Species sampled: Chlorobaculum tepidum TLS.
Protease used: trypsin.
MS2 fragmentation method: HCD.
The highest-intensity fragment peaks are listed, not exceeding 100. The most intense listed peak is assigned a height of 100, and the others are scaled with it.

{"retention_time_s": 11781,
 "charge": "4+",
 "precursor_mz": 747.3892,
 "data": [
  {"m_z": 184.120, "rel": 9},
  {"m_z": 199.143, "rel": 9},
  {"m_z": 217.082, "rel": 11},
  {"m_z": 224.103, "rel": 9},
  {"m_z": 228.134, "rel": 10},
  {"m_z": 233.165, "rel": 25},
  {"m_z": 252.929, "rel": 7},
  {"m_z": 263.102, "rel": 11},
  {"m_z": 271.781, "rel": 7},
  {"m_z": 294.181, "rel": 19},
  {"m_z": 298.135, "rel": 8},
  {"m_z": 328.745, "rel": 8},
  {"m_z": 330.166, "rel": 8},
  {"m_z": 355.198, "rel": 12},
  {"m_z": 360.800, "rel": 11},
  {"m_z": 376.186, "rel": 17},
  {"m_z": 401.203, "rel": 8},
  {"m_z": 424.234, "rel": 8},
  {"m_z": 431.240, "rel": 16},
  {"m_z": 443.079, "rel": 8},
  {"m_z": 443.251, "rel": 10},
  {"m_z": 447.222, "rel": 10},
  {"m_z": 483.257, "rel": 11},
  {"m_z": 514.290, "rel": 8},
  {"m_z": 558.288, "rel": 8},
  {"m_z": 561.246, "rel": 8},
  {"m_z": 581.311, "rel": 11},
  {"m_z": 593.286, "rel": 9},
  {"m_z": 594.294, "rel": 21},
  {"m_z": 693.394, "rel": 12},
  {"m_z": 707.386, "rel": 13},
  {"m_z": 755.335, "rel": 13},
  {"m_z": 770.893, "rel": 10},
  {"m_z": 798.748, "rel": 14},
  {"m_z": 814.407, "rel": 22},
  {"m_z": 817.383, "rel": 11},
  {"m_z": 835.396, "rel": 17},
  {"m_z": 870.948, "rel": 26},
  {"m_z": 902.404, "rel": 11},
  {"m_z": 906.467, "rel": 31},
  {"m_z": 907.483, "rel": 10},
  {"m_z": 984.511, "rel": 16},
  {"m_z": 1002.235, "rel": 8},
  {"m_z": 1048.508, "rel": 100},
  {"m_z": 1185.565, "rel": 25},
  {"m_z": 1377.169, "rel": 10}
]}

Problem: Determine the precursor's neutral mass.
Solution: By the relation M = (m/z − 1.00728) × 4, M is 2985.528 Da.

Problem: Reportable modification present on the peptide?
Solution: None.

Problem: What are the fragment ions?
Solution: int(SE) 217.08 | int(AGV) 228.13 | a2 233.17 | int(DF) 263.10 | y2 294.18 | int(LSE) 330.17 | int(PGSL) 355.20 | b3 376.19 | int(ALSE) 401.20 | y3 431.24 | int(LSEI) 443.25 | int(LDFA) 447.22 | int(PGSLAG) 483.26 | y9++ 593.29 | b5 594.29 | y5 707.39 | int(PEDYLH) 755.34 | y12++ 770.89 | y13++ 814.41 | b8-H2O 817.38 | b8 835.40 | y14++ 870.95 | y15++ 906.47 | y17++ 984.51 | y8 1048.51 | y9 1185.57

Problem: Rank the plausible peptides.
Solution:
1) FLDFAPGSLAGVALSEILHPEDYLHFK | 0.98

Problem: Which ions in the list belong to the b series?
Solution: b3, b5 and b8.

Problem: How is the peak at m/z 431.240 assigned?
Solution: The peak at m/z 431.240 comes from y3, that is, the last 3 residues (HFK), charge 1+.

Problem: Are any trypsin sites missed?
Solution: None present.